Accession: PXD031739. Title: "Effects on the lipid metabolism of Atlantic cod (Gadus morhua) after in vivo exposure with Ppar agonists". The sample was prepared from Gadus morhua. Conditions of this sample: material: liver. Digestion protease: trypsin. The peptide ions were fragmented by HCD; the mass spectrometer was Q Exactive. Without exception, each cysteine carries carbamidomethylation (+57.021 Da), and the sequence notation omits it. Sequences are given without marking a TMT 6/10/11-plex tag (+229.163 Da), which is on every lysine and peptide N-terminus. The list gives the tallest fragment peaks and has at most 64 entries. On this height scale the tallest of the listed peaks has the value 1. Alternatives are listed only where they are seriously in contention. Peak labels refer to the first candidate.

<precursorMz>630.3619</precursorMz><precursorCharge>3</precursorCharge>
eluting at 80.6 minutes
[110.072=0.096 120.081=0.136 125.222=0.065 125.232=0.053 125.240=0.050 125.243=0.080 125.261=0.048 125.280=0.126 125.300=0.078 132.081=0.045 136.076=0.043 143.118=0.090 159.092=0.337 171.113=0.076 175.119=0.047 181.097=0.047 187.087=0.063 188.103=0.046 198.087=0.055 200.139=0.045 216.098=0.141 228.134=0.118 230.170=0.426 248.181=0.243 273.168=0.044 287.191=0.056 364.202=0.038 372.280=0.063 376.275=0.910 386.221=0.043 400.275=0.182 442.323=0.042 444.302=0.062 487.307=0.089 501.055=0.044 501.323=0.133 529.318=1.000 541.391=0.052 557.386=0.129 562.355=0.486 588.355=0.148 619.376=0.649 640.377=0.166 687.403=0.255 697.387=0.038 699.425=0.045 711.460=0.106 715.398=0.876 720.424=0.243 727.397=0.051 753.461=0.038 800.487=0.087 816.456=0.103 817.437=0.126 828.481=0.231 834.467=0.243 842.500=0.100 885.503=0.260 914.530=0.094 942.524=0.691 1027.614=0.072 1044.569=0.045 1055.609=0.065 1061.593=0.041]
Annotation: 376.275 y1 +K, 562.355 y2 +W, 619.376 y3 +G, 720.424 y4 +T, 834.467 y5 +N, 1061.593 y8 +GGI, 287.191 b1 +G, 400.275 b2 +L, 529.318 b3 +E, 715.398 b4 +W, 828.481 b5 +I, 885.503 b6 +G, 942.524 b7 +G, 1055.609 b8 +I, 273.168 y2-NH3²⁺, 816.456 y5-H2O, 817.437 y5-NH3, 1044.569 y8-NH3, 697.387 b4-H2O, 372.280 a2, 501.323 a3, 687.403 a4, 800.487 a5, 914.530 a7, 1027.614 a8, 143.118 int. IG-CO, 171.113 int. IG, 188.103 int. NT-CO, 198.087 int. NT-H2O, 200.139 int. IN-CO, 216.098 int. NT, 228.134 int. IN, 159.092 imm W, 230.170 cleaved tag
Candidate peptides:
1. GLEWIGGINTGWK [99%]
Mods: only the fixed ones; Precursor mass error: +1.4 ppm; Share of listed intensity explained: 78%; Cleavages seen: 12 of 12; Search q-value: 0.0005; Order not shown by the fragments: none